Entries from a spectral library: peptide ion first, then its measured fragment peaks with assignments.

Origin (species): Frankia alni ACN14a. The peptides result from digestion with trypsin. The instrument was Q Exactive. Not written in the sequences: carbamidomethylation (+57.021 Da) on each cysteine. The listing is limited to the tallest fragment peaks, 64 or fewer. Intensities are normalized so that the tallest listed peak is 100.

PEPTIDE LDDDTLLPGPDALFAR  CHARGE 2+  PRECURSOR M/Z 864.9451
120.081 3 immonium F
136.076 3
159.091 1
175.119 5 y1
185.165 2
197.129 2 TL-18 internal
199.181 3 LL-28 internal
201.124 2 a2
213.160 3
215.139 4 TL internal
227.175 3 LL internal
229.117 2 b2
231.061 2 DD internal
274.188 2
312.155 4 DTL-18 internal
314.099 3 DDT-18 internal
328.225 2 TLL internal
330.167 3 DTL internal
332.109 3 DDT internal
341.219 1
342.203 2
344.145 2 b3
346.087 2 DDD internal
427.180 4
429.125 6
443.249 2 DTLL internal
445.192 2 DDTL internal
447.135 4 DDDT internal
457.230 2
459.172 5 b4
472.253 2 y9^2
514.214 2
517.273 2
524.198 2
527.233 2
532.228 2 a5
540.267 2
542.210 9 b5-18
551.279 2 PGPDAL internal
558.278 2
560.221 8 b5
577.347 10 y5
610.272 3
616.349 2
627.298 2
628.284 3
637.278 2
645.312 2 a6
655.293 6 b6-18
673.304 7 b6
769.385 1
786.393 1 b7
789.432 2 y7
802.435 2
846.447 5 y8
847.460 2
859.469 2
871.438 1
926.473 3 y9-17
943.500 100 y9
988.510 2
1056.585 14 y10
1169.665 4 y11
1174.598 2
Confidence in the match: secure

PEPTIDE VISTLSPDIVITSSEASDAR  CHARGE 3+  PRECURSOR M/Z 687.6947
161.092 7 ST-28 internal
171.076 7 ST-18 internal
173.128 11 IS-28 internal
175.119 21 y1
183.149 8
185.165 86 a2
187.144 8 TL-28 internal
189.088 9 ST internal
201.123 12 IS internal
211.144 9
213.087 16 PD internal
213.160 40 b2
215.139 13 TL internal
246.156 94 y2
284.160 16 IST-18 internal
300.119 12 SPD internal
302.170 7 IST internal
326.171 22 PDI internal
361.184 8 y3
383.228 15 b4-18
385.208 7
389.202 8 STLS internal
397.243 8
401.236 6 b4
413.206 14 LSPD internal
425.239 24 PDIV internal
448.216 18 y4
470.260 8
496.314 7 b5-18
512.272 15
519.253 41 y5
522.294 12
538.325 8 PDIVI internal
565.335 7
567.326 10
589.320 18
601.364 8
621.671 80
625.356 9
627.382 9
648.295 31 y6
671.360 78
708.391 7
728.873 11
735.324 54 y7
777.414 8
778.407 28
795.426 11 b8-18
804.349 8 y8-18
813.434 18 b8
822.358 71 y8
834.951 13
876.477 8
883.478 28
890.519 8
908.505 11 b9-18
923.406 100 y9
925.395 10
926.523 14 b9
1025.587 11 b10
1026.577 7
1036.492 54 y10
1135.562 19 y11
1460.739 11
Confidence in the match: secure

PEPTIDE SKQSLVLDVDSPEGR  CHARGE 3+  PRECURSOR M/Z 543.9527
120.081 11
129.102 26
130.065 13
136.076 9
145.097 12
170.060 6
173.092 11
175.119 25 y1
181.109 11
183.113 6 SL-18 internal
185.164 11 LV-28 internal
187.108 31 DV-28 internal
201.123 51 SL internal
209.104 27
213.159 9 LV internal
215.102 17 DV internal
216.134 15 b2
229.118 49
232.140 30 y2
273.137 7 y5^2
302.133 8 VDS internal
328.186 10 VLD internal
329.183 9 QSL internal
330.129 7 DVD internal
332.192 16
344.145 23
344.193 7 b3
361.180 11 y3
411.223 7
415.217 7
428.250 8 QSLV internal
431.261 6
441.209 6 y4-17
443.212 6
458.235 55 y4
500.284 6
526.298 7 b5-18
527.278 6 b5-17
532.310 19
574.332 10
598.320 6
615.378 8 a6
625.371 12 b6-18
626.355 7 b6-17
642.285 15 y6-18
643.378 43 b6
645.392 27
657.379 7
660.295 100 y6
673.395 6
741.364 7
744.461 11
756.463 11 b7
758.407 7
759.363 26 y7
808.387 7
809.389 7
856.379 9 y8-18
859.489 51
871.489 31 b8
874.391 40 y8
878.583 32
987.479 10 y9
988.521 20
Confidence in the match: secure

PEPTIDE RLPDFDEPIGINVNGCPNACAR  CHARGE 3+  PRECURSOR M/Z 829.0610
171.113 9 IG internal
175.119 18 y1
183.150 8 LP-28 internal
185.092 5
185.129 6
185.165 6
186.124 13 NV-28 internal
211.144 5 LP internal
214.118 13 NV internal
227.102 5 EP internal
228.135 6 IN internal
246.156 8 y2
256.165 9
268.165 11 PIG internal
270.192 9 b2
285.156 12 GIN internal
332.102 6 NGC internal
344.663 13 y6^2
406.186 11 y3
477.224 10 y4
482.273 14 b4
485.735 11 b8^2
570.787 14 b10^2
591.266 9 y5
629.336 8 b5
658.341 7
671.299 6 y6-17
680.368 6
688.319 100 y6
733.887 15 b13^2
744.368 32 b6
777.387 6
777.890 7
810.442 7
811.438 8
845.421 10
848.345 12 y7
855.395 6 b7-18
866.453 7
873.411 75 b7
905.371 51 y8
967.494 8
994.046 9
994.559 12
1002.383 13 y9-17
1019.414 88 y9
1030.394 8
1055.553 20 a9
1066.557 10
1083.548 38 b9
1118.480 18 y10
1130.550 12
1140.570 69 b10
1215.497 13 y11-17
1225.656 15 a11
1226.685 9
1232.525 30 y11
1253.653 22 b11
1330.662 6
1367.701 21 b12
1369.675 5
1402.625 9 y13
1438.765 7 a13
1466.751 6 b13
Confidence in the match: secure

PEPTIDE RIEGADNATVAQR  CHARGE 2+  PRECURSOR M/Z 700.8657
112.087 4 immonium R-17
129.103 3
157.108 9 y1-18
158.092 3 y1-17
175.119 42 y1
175.158 3
200.103 3 AQ internal
225.169 3
227.101 2
253.167 3 b2-17
269.125 2
270.192 3 b2
286.152 5 y2-17
340.162 4
357.184 4 y3-17
384.189 15
399.234 14 b3
455.723 4 b9-18^2
514.298 18
527.294 4 b5
625.287 3 b6-17
642.321 42 b6
671.845 10
678.856 9
683.351 8
683.843 8
691.863 21 prec-18^2
692.354 100 prec-17^2
693.344 14
759.410 46 y7
827.403 4 b8
874.435 4 y8
924.043 3
928.444 4 b9
1002.498 19 y10
1027.518 10 b10
1098.559 9 b11
1131.536 8 y11
1132.564 3
1199.620 3
1226.613 11 b12
1244.633 8 y12
1341.662 3
Confidence in the match: secure